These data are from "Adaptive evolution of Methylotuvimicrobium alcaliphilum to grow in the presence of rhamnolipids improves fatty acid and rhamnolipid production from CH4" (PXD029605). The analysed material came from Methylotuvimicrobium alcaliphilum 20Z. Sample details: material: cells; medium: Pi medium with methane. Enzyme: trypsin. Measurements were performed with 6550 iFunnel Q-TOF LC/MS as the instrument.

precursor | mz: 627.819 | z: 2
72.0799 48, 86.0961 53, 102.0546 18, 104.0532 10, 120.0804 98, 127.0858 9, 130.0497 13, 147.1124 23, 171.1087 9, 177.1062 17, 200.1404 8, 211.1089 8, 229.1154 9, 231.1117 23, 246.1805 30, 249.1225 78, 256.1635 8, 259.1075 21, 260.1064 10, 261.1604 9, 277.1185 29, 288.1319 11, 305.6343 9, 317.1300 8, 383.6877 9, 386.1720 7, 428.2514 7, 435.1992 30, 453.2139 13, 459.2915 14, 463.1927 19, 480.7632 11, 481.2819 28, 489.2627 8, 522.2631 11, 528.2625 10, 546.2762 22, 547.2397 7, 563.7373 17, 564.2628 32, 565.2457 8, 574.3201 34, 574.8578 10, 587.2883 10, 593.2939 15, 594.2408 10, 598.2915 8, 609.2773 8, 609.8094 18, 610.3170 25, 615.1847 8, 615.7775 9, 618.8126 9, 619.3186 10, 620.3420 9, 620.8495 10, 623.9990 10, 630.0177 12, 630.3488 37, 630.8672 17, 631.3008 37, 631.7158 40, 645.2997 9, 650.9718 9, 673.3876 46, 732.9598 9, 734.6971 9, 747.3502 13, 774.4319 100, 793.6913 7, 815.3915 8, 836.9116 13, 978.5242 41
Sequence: EFGFTVDNVVK
Reliability: 0.99
Modifications: none
Molecular formula: C58H87N13O18
Calculated mass: 1253.6292 Da
Cleavages seen: 7 of 10
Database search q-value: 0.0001
Organism: Methylotuvimicrobium alcaliphilum
Observed mass: 1253.623 Da
Order not fixed by the main ion series: E1-F2, G3-F4, N8-V9
Fragment assignments: {"147.1124": "y1", "246.1805": "y2", "459.2915": "y4", "574.3201": "y5", "673.3876": "y6", "774.4319": "y7", "978.5242": "y9", "277.1185": "b2", "480.7632": "y9-18(2+)", "259.1075": "b2-18", "463.1927": "b4-18", "102.0546": "a1", "249.1225": "a2", "618.8126": "parent-18(2+)", "453.2139": "internal-FGFT", "72.0799": "immonium V", "120.0804": "immonium F", "619.3186": "parent-18(2+)+i"}